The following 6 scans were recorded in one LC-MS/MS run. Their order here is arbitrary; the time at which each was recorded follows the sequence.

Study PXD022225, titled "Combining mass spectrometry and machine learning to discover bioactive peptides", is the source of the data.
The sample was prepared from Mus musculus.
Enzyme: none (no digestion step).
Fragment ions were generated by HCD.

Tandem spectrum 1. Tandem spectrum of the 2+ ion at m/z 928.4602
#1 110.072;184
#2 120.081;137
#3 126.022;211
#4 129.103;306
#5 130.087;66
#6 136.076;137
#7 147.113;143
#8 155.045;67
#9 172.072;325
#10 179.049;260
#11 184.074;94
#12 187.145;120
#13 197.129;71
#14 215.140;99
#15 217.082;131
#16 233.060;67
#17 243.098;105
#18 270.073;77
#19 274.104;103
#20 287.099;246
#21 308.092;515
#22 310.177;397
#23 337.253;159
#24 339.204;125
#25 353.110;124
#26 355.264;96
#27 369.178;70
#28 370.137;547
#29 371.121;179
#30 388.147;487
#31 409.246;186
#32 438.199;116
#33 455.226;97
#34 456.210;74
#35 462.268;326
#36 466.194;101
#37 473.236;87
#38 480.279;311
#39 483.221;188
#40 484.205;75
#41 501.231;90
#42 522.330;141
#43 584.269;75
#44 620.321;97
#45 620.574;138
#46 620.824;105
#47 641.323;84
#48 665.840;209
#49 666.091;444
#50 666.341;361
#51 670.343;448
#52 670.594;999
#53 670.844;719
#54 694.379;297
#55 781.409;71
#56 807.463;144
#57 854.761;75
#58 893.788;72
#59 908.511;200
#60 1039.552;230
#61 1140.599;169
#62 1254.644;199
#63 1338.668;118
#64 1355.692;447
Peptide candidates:
- NGDTITNTMTLGDIVYK (secure, 99%)
Assigned peaks: 370.137 [b4-H2O]; 388.147 [b4]; 1355.692 [y12]; 310.177 [y2]; 172.072 [b2]; 129.103 [y1-H2O]; 694.379 [y6]; 287.099 [b3]; 1039.552 [y9]; 908.511 [y8]; 1254.644 [y11]; 483.221 [b5-H2O]; 409.246 [y3]; 371.121 [b4-NH3]; 1140.599 [y10]; 807.463 [y7]; 147.113 [y1]; 522.330 [y4]; 136.076 [imm. Y]; 217.082 [internal-DT]; 187.145 [internal-TI-CO]; 1338.668 [y12-NH3]; 274.104 [internal-GDT]; 215.140 [internal-TI]; 501.231 [b5]; 473.236 [a5]; 270.073 [b3-NH3]; 584.269 [b6-H2O]; 484.205 [b5-NH3]; 197.129 [internal-TI-H2O]; 155.045 [b2-NH3]; 130.087 [y1-NH3]
RT (min): 92.8

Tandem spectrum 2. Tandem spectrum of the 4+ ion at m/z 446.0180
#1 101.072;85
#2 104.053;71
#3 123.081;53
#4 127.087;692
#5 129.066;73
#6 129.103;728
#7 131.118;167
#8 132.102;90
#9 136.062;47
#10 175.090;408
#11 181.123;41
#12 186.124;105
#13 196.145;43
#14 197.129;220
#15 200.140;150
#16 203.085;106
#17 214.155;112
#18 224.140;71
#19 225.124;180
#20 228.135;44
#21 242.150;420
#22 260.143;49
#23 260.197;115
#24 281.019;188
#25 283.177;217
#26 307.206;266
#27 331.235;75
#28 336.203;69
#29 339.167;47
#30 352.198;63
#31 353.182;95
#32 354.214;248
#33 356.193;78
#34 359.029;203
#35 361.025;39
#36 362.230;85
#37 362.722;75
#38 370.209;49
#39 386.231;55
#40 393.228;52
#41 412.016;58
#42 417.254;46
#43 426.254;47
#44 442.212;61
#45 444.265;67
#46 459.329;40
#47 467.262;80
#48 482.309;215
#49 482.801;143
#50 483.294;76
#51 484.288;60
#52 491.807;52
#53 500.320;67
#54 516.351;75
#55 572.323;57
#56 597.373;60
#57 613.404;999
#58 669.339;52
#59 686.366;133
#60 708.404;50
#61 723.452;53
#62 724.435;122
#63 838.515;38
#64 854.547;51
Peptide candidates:
- AMKLQNLQLQPGKAKL (secure, 99%)
Assigned peaks: 613.404 [y6]; 175.090 [a2]; 307.206 [y6++]; 354.214 [internal-PGKA]; 283.177 [internal-PGK]; 482.309 [internal-PGKAK]; 686.366 [b6]; 724.435 [y7-NH3]; 260.197 [y2]; 203.085 [b2]; 132.102 [y1]; 101.072 [imm. Q]; 467.262 [internal-QLQP]; 356.193 [internal-LQN]; 483.294 [y9-NH3++]; 516.351 [y5]; 362.722 [y7-NH3++]; 331.235 [y3]; 104.053 [imm. M]; 444.265 [b4]; 484.288 [internal-KLQN]; 572.323 [b5]; 491.807 [y9++]; 669.339 [b6-NH3]; 854.547 [y8]; 370.209 [internal-QLQ]; 426.254 [b4-H2O]; 459.329 [y4]
RT (min): 89.1

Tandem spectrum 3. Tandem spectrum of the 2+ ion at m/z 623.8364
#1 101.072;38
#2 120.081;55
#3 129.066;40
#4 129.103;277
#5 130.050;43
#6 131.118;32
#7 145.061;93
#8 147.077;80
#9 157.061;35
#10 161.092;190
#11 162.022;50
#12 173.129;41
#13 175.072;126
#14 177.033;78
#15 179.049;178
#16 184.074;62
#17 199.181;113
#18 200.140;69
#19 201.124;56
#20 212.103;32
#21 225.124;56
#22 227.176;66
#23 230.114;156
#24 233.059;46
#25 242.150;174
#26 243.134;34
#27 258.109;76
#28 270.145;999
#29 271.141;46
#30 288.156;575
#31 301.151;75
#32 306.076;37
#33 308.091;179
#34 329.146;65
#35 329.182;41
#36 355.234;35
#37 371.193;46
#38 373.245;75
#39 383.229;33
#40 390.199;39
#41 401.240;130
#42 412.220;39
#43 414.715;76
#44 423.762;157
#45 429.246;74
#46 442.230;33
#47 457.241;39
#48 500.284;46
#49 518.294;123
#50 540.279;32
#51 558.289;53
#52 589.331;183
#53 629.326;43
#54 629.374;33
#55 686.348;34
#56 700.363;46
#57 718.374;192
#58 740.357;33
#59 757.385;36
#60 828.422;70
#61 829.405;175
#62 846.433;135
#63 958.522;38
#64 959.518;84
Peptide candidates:
- SSLLQEAKTQAA (secure, 99%)
Assigned peaks: 270.145 [b3-H2O]; 288.156 [b3]; 718.374 [y7]; 161.092 [y2]; 589.331 [y6]; 829.405 [y8-NH3]; 242.150 [internal-LQ]; 230.114 [internal-TQ]; 846.433 [y8]; 401.240 [b4]; 175.072 [b2]; 518.294 [y5]; 199.181 [internal-LL-CO]; 959.518 [y9]; 147.077 [a2]; 258.109 [internal-QE]; 414.715 [y8-H2O++]; 373.245 [a4]; 301.151 [internal-TQA]; 429.246 [internal-AKTQ]; 828.422 [y8-H2O]; 200.140 [internal-AK]; 227.176 [internal-LL]; 329.146 [internal-QEA]; 201.124 [internal-SL]; 700.363 [y7-H2O]; 271.141 [y3-H2O]; 500.284 [y5-H2O]; 371.193 [internal-LQE]; 173.129 [internal-SL-CO]; 329.182 [internal-EAK]; 457.241 [internal-QEAK]; 390.199 [y4]; 958.522 [b9]; 101.072 [imm. Q]; 157.061 [b2-H2O]; 355.234 [internal-LLQ]; 442.230 [internal-LQEA]; 383.229 [b4-H2O]; 212.103 [internal-TQ-H2O]
RT (min): 35.2

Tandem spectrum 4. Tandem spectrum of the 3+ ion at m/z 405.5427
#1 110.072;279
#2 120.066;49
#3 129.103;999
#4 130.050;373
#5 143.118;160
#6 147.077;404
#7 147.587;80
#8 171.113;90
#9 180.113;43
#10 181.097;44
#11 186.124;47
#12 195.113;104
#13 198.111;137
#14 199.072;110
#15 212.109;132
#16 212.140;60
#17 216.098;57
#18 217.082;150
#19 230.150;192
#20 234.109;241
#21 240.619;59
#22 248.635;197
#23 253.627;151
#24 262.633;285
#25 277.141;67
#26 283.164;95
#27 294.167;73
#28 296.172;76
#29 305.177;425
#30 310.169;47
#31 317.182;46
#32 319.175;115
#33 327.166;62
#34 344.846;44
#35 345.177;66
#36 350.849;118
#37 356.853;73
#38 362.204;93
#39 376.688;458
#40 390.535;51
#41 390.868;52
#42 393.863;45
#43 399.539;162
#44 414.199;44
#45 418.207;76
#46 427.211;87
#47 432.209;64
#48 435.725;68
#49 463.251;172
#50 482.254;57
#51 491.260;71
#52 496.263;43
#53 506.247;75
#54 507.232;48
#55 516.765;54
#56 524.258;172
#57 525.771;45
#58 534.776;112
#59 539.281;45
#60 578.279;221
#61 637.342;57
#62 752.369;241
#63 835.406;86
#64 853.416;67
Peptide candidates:
- HRETLDTKSQ (secure, 99%)
Assigned peaks: 376.688 [b6++]; 147.077 [y1]; 130.050 [y1-NH3]; 262.633 [b4++]; 110.072 [imm. H]; 234.109 [y2]; 752.369 [b6]; 578.279 [y5]; 230.150 [internal-TK]; 463.251 [y4]; 524.258 [b4]; 399.539 [p-H2O+++]; 253.627 [b4-H2O++]; 217.082 [y2-NH3]; 212.109 [b3++]; 319.175 [b5++]; 534.776 [b9++]; 362.204 [y3]; 427.211 [b7++]; 835.406 [b7-H2O]; 147.587 [b2++]; 418.207 [b7-H2O++]; 506.247 [b4-H2O]; 294.167 [b2]; 491.260 [b8++]; 277.141 [b2-NH3]; 853.416 [b7]; 345.177 [y3-NH3]; 432.209 [internal-DTKS]; 212.140 [internal-TK-H2O]; 216.098 [y2-H2O]; 637.342 [b5]; 482.254 [b8-H2O++]; 507.232 [b4-NH3]; 310.169 [b5-H2O++]; 317.182 [internal-TKS]; 539.281 [y9++]; 525.771 [b9-H2O++]; 496.263 [a4]
RT (min): 5.5

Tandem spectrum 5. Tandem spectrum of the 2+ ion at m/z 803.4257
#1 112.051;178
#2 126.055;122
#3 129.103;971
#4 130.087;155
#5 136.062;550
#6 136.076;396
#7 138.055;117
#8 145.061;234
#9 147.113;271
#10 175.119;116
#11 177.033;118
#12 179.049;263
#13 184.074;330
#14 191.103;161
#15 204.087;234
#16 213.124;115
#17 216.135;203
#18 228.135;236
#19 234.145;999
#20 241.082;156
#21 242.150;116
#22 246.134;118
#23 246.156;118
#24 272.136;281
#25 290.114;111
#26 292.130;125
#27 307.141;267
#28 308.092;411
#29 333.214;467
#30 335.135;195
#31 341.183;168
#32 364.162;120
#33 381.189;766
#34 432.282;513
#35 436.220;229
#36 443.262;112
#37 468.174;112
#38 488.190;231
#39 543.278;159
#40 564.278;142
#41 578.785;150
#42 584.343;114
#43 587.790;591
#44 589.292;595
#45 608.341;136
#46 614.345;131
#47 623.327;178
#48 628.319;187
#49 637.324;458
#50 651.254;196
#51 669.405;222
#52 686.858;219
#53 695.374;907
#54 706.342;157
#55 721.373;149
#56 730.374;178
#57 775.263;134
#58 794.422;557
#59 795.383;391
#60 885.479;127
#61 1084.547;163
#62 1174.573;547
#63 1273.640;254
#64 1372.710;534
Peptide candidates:
- RDGKLVSESSDVVSK (secure, 99%)
Assigned peaks: 234.145 [y2]; 129.103 [y1-H2O]; 587.790 [b11++]; 794.422 [p-H2O++]; 1174.573 [b11]; 1372.710 [b13]; 432.282 [y4]; 333.214 [y3]; 637.324 [b12++]; 272.136 [b2]; 147.113 [y1]; 1273.640 [b12]; 669.405 [b6]; 686.858 [b13++]; 216.135 [y2-H2O]; 628.319 [b12-H2O++]; 730.374 [b14++]; 130.087 [y1-NH3]; 578.785 [b11-H2O++]; 721.373 [y7]; 885.479 [b8]
RT (min): 15.5

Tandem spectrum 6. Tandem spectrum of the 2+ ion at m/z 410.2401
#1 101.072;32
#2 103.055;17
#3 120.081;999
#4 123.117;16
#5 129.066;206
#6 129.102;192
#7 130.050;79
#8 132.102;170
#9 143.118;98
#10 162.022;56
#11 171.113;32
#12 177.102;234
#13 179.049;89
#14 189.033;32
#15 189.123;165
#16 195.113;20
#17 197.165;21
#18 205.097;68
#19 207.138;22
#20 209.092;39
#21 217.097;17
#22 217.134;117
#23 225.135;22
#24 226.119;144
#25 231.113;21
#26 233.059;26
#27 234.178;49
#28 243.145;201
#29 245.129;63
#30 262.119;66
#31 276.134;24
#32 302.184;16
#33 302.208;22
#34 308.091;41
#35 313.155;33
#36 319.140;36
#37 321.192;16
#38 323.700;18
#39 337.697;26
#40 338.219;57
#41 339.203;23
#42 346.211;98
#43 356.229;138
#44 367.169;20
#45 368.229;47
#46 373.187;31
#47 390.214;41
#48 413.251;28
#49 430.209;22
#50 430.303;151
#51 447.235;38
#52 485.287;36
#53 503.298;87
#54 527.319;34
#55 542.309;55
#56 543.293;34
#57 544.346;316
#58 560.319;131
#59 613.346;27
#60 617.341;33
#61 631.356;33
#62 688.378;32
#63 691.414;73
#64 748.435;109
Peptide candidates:
- AGFNKLGL (secure, 99%)
Assigned peaks: 120.081 [imm. F]; 544.346 [y5]; 177.102 [internal-GF-CO]; 129.066 [b2]; 243.145 [internal-NK]; 132.102 [y1]; 189.123 [y2]; 430.303 [y4]; 356.229 [internal-NKL]; 748.435 [y7]; 346.211 [y6++]; 503.298 [internal-FNKL]; 691.414 [y6]; 205.097 [internal-GF]; 262.119 [internal-FN]; 390.214 [internal-FNK]; 447.235 [internal-GFNK]; 319.140 [internal-GFN]; 527.319 [y5-NH3]; 631.356 [b6]; 688.378 [b7]; 171.113 [y2-H2O]; 101.072 [a2]; 413.251 [internal-NKLG]; 613.346 [b6-H2O]; 337.697 [y6-NH3++]; 276.134 [b3]; 302.208 [y3]
RT (min): 46.5